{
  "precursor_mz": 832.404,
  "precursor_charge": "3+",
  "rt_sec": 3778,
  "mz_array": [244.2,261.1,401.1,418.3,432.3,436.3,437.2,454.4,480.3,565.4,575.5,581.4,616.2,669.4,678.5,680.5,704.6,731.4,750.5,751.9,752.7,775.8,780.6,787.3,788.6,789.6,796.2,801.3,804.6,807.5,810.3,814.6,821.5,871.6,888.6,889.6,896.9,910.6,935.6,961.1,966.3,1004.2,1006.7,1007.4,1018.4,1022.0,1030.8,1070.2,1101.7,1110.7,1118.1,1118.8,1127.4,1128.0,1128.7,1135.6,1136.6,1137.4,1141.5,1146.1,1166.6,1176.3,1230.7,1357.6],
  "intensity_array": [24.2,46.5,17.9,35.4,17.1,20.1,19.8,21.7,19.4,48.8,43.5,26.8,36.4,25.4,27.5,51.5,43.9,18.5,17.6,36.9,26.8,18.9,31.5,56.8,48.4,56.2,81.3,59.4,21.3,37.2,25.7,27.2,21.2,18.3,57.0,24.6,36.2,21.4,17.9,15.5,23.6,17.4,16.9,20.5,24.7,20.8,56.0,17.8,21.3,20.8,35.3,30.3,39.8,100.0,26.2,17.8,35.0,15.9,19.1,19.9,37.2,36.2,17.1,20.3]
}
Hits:
  [Carbamidomethyl]-IQHELEEAEERADIAESQVNK: 40%
  IQH[Carbamidomethyl]ELEEAEERADIAESQVNK: 25%
  LQH[Carbamidomethyl]ELEEAEERADIAESQVNK: 25%
Peaks accounted for (best match): 888.6 (y8) | 789.6 (b6-H2O) | 1030.8 (y18++) | 680.5 (y12++) | 565.4 (b4) | 261.1 (y2) | 704.6 (y6) | 575.5 (y5) | 807.5 (b6) | 616.2 (y11++) | 896.9 (b15++) | 418.3 (b3-H2O) | 1118.1 (b19++) | 1136.6 (b9) | 780.6 (y14++) | 678.5 (b5) | 889.6 (y8 13C) | 244.2 (y2-NH3) | 966.3 (y17++) | 804.6 (b13++) | 436.3 (b3) | 871.6 (y8-NH3) | 1230.7 (y11) | 1137.4 (b9 13C) | 961.1 (b16++)

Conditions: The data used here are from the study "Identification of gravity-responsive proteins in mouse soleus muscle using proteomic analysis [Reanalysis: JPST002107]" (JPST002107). Biological source: Mus musculus. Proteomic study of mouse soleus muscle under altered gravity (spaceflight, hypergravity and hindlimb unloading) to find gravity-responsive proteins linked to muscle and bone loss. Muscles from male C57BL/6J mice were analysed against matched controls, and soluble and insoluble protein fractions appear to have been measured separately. The digestion used trypsin. Precursors were fragmented using CID; instrument: LTQ Orbitrap Elite. Expect fragment mass errors of up to 0.5 m/z.